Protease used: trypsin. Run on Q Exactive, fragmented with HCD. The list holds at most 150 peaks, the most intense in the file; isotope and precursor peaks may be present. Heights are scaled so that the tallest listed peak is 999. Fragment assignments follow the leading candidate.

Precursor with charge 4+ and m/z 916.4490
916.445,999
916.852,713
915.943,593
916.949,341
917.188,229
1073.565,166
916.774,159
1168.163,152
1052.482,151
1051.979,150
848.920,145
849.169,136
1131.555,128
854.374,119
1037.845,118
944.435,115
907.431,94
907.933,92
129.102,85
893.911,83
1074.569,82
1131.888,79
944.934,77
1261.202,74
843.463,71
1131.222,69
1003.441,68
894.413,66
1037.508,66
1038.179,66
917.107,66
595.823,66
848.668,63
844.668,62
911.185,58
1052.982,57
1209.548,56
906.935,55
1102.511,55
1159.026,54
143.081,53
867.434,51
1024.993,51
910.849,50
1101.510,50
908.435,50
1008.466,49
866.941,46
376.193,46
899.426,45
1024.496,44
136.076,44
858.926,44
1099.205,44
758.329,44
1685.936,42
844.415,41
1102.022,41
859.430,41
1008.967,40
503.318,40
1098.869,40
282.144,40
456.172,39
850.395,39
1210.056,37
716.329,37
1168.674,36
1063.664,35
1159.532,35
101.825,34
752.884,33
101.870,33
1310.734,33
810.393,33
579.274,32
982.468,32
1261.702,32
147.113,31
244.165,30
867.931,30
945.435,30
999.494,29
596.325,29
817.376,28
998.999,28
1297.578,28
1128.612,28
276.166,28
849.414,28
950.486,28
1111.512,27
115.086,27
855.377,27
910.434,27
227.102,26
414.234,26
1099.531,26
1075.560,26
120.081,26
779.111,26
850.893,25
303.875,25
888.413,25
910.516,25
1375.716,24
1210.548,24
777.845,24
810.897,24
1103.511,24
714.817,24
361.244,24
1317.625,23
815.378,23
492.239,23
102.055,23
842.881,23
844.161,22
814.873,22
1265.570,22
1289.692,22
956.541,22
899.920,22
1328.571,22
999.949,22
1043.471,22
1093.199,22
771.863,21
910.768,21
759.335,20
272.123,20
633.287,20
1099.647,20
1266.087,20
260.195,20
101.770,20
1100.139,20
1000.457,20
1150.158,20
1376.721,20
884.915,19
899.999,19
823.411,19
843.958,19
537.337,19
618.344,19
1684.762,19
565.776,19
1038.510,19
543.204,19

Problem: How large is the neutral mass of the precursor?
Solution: First m/z − 1.00728, then × 4: 3661.767 Da.

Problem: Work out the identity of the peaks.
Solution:
376.19  y4
854.37  y8
982.47  y9 +K
1111.51  y10 +E
1297.58  y11 +W
714.82  y12(2+) +M
814.87  y14(2+) +SL
850.40  y15(2+) +A
893.91  y16(2+) +S
944.44  y17(2+) +T
1008.47  y18(2+) +Q
1051.98  y19(2+) +S
1101.51  y20(2+) +V
1159.03  y21(2+) +D
1209.55  y22(2+) +T
1266.09  y23(2+) +L
1037.51  y29(3+)
1098.87  y31(3+) +PS
1131.22  y32(3+) +P
848.67  y32(4+)
143.08  b2 +AA
272.12  b3 +E
999.95  y18-NH3(2+)
1043.47  y19-NH3(2+)
115.09  a2
916.45  precursor(4+)
282.14  PPS internal
102.06  immonium E
815.38  y14(2+)+i
848.92  y32(4+)+i
849.17  y32(4+)+2i
849.41  y32(4+)+3i
850.89  y15(2+)+i
855.38  y8+i
894.41  y16(2+)+i
944.93  y17(2+)+i
945.44  y17(2+)+2i
1000.46  y18-NH3(2+)+i
1008.97  y18(2+)+i
1037.85  y29(3+)+i
1038.18  y29(3+)+2i
1038.51  y29(3+)+3i
1052.48  y19(2+)+i
1052.98  y19(2+)+2i
1099.21  y31(3+)+i
1099.53  y31(3+)+2i
1131.56  y32(3+)+i
1131.89  y32(3+)+2i
1159.53  y21(2+)+i
1210.06  y22(2+)+i
1210.55  y22(2+)+2i

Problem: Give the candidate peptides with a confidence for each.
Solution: AAEPPSPPGKVTLTDVSQTSASLMWEKPEHDGGSR
Certainty: confident